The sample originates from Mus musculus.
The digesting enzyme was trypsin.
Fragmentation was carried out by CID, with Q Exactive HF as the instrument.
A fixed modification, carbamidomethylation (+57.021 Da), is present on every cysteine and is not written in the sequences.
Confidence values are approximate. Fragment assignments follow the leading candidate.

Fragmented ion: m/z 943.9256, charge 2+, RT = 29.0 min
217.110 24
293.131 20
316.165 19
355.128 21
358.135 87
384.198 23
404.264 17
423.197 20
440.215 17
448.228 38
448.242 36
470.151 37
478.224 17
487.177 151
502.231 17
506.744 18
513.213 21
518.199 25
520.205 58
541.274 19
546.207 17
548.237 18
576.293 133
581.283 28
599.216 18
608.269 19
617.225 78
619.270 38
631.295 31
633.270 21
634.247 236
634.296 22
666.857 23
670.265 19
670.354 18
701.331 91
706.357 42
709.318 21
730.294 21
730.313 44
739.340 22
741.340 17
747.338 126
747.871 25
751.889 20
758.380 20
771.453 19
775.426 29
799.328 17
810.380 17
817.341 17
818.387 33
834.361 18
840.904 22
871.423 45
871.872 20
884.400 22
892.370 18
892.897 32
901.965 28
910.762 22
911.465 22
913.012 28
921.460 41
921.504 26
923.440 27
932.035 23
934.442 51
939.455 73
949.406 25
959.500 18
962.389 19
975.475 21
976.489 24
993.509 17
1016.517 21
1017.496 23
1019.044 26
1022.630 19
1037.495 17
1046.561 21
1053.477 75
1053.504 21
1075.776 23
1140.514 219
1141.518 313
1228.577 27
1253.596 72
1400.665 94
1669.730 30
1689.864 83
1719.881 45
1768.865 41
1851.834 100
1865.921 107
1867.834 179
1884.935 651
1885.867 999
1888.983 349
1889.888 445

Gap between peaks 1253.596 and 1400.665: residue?
The match is phenylalanine (F): gap 147.069, residue mass 147.068.

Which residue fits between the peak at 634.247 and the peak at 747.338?
Here the gap is 113.091, a match for leucine or isoleucine (L/I) with its residue mass of 113.084.

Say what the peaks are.
448.228 -> y(3)+ | 576.293 -> y(4)+ | 1053.477 -> y(8)+ | 1140.514 -> y(9)+ | 1253.596 -> y(10)+ | 1400.665 -> y(11)+ | 358.135 -> b(3)+ | 487.177 -> b(4)+ | 634.247 -> b(5)+ | 747.338 -> b(6)+ | 834.361 -> b(7)+ | 470.151 -> b(4)-NH3+ | 617.225 -> b(5)-NH3+ | 730.313 -> b(6)-NH3+ | 817.341 -> b(7)-NH3+ | 520.205 -> internal-DQEF

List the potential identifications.
NDQEFISDSFQQCLR
Conf.: 0.99
Alternative assignments: nothing close